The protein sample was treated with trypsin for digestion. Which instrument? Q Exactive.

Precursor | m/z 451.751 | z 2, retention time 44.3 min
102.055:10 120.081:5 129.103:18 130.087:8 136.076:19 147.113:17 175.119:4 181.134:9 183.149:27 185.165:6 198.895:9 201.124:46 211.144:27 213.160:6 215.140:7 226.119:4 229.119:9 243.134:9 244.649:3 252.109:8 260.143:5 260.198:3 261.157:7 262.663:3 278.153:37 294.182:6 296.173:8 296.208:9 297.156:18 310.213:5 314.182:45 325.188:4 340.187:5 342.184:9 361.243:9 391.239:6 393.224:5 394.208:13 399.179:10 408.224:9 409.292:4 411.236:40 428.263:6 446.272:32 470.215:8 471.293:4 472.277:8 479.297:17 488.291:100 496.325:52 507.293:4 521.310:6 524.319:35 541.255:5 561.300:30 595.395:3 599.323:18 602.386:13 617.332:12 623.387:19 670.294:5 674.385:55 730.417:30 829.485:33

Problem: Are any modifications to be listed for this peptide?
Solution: No, none to report.

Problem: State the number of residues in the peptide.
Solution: A total of 8 residues.

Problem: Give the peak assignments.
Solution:
175.119	y1
201.124	a2
229.119	b2
428.263	y4-H2O
446.272	y4
561.300	y5
674.385	y6

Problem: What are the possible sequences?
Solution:
1. DIIDTGIR (95%)
Likely interfering peptide: KANPIVLEPIMK (3+, m/z 451.60): y1 147.113, y2 278.153, b3 314.182, y3 391.239, b4 411.236, y4 488.291, b5 524.319, y5 617.332, b6 623.387, y6 730.417, y7 829.485